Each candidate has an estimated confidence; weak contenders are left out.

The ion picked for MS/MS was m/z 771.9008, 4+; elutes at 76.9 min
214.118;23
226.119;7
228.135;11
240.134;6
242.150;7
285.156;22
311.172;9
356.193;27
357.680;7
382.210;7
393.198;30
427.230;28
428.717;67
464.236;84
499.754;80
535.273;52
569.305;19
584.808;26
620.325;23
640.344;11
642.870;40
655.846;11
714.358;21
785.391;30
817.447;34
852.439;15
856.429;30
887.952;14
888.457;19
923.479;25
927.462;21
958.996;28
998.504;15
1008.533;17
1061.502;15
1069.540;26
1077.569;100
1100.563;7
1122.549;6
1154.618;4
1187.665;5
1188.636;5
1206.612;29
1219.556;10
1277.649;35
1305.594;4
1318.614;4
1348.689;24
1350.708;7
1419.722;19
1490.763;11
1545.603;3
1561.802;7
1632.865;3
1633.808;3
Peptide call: AGSREAAAAAAAAVAAAAAAAAAAEPYPASGTTKR
P(correct): 99%
Other contenders: n/a
Monoisotopic mass: 3083.5748 Da
Precursor mass error: -0.2 ppm
Explained intensity: 80%
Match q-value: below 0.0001
Protein: RNA demethylase ALKBH5 (Alkbh5, Q3TSG4)
Position in protein: 25-59
Precursor neutral mass: 3083.574 Da
Fragment assignments: internal-AAA (214.118), internal-AAV (242.150), internal-AAAA (285.156), b8(2+) (357.680), b9(2+) (393.198), b10(2+) (428.717), b11(2+) (464.236), b12(2+) (499.754), b13(2+) (535.273), b14(2+) (584.808), b15(2+) (620.325), b16(2+) (655.846), b8 (714.358), b9 (785.391), y8 (817.447), y18(2+) (852.439), b10 (856.429), y19(2+) (887.952), y19(2+) isotope (888.457), y20(2+) (923.479), b11 (927.462), y21(2+) (958.996), b12 (998.504), y22(2+) (1008.533), b13 (1069.540), y10 (1077.569), y11 (1206.612), y12 (1277.649), y13 (1348.689), y14 (1419.722), y15 (1490.763), y16 (1561.802)

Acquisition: The biological material was derived from Mus musculus. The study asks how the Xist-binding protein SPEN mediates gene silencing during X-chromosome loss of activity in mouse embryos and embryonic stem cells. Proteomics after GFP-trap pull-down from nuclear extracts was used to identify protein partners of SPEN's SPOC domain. The digest was prepared with trypsin. Measured on Q Exactive HF-X (HCD).